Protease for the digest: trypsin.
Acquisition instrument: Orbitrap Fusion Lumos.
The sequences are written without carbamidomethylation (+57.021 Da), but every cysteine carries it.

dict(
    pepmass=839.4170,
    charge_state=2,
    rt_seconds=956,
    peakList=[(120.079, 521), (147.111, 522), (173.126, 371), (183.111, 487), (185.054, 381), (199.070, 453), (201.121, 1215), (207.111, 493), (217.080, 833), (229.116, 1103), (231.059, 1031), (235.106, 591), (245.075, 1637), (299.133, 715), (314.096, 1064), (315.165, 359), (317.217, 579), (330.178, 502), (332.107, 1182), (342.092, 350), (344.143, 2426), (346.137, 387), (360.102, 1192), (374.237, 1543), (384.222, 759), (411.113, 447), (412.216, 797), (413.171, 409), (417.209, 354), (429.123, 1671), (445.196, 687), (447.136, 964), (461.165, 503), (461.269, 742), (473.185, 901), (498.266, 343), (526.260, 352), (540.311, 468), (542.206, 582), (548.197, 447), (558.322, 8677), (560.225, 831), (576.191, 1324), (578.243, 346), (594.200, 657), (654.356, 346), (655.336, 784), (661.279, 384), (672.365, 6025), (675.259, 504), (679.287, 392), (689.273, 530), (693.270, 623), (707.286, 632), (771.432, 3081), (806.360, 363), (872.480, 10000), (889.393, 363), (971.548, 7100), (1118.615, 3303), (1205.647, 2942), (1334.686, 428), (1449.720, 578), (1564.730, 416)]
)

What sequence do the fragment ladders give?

The 2+ precursor at m/z 839.4170 corresponds to a neutral mass of 1676.819 Da.

y ladder, starting at 19.018 for water plus a proton, read from the C-terminus:
y1 147.111: +128.093 = K
y3 317.217: +170.106 = possibly A + V, or G + L/I (order not shown)
y4 374.237: +57.020 = G
y5 461.269: +87.032 = S
y6 558.322: +97.053 = P
y7 672.365: +114.043 = N
y8 771.432: +99.067 = V
y9 872.480: +101.048 = T
y10 971.548: +99.068 = V
y11 1118.615: +147.067 = F
y12 1205.647: +87.032 = S
y13 1334.686: +129.039 = E
y14 1449.720: +115.034 = D
y15 1564.730: +115.010 = D
Delta mass, final y ion to intact peptide (MH+): 113.10 = L/I

b fragments, read from the N-terminus, starting with one proton (1.007):
b2 229.116: +228.109 = possibly D + L/I, or E + V, or M + P (order not shown)
b3 344.143: +115.027 = D
b4 473.185: +129.042 = E
b6 707.286: +234.101 = possibly A + Y, or F + S, or H + P (order not shown)
b7 806.360: +99.074 = V

From these steps alone: LDDESFVTVNPSG<170.106>K. L is written for L/I.

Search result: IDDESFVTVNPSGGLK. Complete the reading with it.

The gap of 170.106 is GL, calculated 170.106.
The peptide's calculated mass is 1676.826 Da.

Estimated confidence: confident, 99%
Annotation: 147.111 [y1]; 317.217 [y3]; 374.237 [y4]; 461.269 [y5]; 558.322 [y6]; 672.365 [y7]; 771.432 [y8]; 872.480 [y9]; 971.548 [y10]; 1118.615 [y11]; 1205.647 [y12]; 1334.686 [y13]; 1449.720 [y14]; 1564.730 [y15]; 229.116 [b2]; 344.143 [b3]; 473.185 [b4]; 707.286 [b6]; 806.360 [b7]; 540.311 [y6-H2O]; 654.356 [y7-H2O]; 655.336 [y7-NH3]; 542.206 [b5-H2O]; 689.273 [b6-H2O]; 889.393 [b8-H2O]; 201.121 [a2]; 679.287 [a6]; 199.070 [internal ES-H2O]; 207.111 [internal SF-CO]; 217.080 [internal ES]; 231.059 [internal DD]; 235.106 [internal SF]; 245.075 [internal DE]; 299.133 [internal NPS]; 314.096 [internal DES-H2O]; 315.165 [internal TVN]; 332.107 [internal DES]; 342.092 [internal DDE-H2O]; 360.102 [internal DDE]; 412.216 [internal TVNP]; 447.136 [internal DDES]; 120.079 [imm F]